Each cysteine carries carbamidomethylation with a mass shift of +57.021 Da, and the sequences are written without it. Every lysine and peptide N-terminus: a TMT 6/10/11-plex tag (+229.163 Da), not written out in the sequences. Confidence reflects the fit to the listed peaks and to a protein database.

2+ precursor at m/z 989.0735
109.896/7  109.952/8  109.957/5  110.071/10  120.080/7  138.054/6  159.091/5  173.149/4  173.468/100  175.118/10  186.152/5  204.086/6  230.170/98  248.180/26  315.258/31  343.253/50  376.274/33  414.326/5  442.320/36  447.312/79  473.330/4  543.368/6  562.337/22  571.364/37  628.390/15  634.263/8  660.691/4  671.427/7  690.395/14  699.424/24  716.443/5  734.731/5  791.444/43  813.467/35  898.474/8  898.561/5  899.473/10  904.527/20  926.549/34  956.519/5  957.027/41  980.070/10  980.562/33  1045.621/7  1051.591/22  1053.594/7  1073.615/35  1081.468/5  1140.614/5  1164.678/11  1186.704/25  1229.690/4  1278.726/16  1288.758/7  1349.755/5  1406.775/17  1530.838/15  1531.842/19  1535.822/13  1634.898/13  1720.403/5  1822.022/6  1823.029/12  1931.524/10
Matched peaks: 120.080 -> imm. F, 230.170 -> cleaved tag, 315.258 -> a(1), 343.253 -> b(1), 376.274 -> y(1), 414.326 -> a(2), 442.320 -> b(2), 447.312 -> y(2), 543.368 -> a(3), 562.337 -> y(3), 571.364 -> b(3), 628.390 -> b(4), 671.427 -> a(5), 690.395 -> y(4), 699.424 -> b(5), 791.444 -> y(5), 813.467 -> b(6), 904.527 -> y(6), 926.549 -> b(7), 980.070 -> precursor-H2O^2, 980.562 -> precursor-NH3^2, 1045.621 -> a(8), 1051.591 -> y(7), 1073.615 -> b(8), 1164.678 -> y(8), 1186.704 -> b(9), 1278.726 -> y(9), 1349.755 -> y(10), 1406.775 -> y(11), 1530.838 -> b(12), 1531.842 -> b(12) 13C, 1535.822 -> y(12), 1634.898 -> y(13)
Proposed peptide: IVEGANLFITQDAK (99%)
Precursor mass error: -1.2 ppm | Share of listed intensity explained: 71% | Cleavages seen: 13 of 13 | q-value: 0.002 | Taxon: Chaetomium thermophilum | Observed mass: 1976.132 Da | Order taken from the database: none

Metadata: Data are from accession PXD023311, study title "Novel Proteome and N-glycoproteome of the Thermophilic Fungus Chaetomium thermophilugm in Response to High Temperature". Derived from Thermochaetoides thermophila. Conditions of this sample: strain: CGMCC 3.17990; material: mycelium; medium: CCM medium; time: 3 days growth; temperature: 30, 50 and 55 °C mixed in one TMT set; fraction: 7. The enzyme used for digestion was trypsin. Spectra from Q Exactive Plus, fragmentation method HCD.